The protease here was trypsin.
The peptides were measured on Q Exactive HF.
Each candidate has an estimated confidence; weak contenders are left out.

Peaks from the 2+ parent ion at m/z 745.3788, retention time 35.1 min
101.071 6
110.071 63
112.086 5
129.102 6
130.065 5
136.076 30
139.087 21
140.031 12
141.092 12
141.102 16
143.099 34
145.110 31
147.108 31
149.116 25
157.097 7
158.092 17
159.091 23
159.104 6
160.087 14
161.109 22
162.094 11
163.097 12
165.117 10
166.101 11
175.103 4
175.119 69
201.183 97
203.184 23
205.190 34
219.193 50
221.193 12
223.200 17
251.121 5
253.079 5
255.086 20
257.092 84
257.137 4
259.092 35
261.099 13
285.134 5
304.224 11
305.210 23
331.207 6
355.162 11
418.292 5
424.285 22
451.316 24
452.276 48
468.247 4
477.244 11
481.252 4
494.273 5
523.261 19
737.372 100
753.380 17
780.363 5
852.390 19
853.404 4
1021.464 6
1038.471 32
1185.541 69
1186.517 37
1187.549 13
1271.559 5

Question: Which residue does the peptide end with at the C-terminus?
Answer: R = arginine.

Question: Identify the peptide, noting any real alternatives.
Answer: {"(+304.21)-FWDGWYGVR": "99%"}

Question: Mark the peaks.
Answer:
175.119,y1 +R
331.207,y3 +GV
494.273,y4 +Y
737.372,y6 +GW
852.390,y7 +D
1038.471,y8 +W
452.276,b1 +(+304.21)-F
753.380,b3 +WD
158.092,y1-NH3
477.244,y4-NH3
1021.464,y8-NH3
424.285,a1
112.086,Imm-R-NH3
136.076,Imm-Y
159.091,Imm-W
305.210,intact tag

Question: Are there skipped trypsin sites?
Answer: None were missed.

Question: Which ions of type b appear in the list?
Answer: b1 and b3.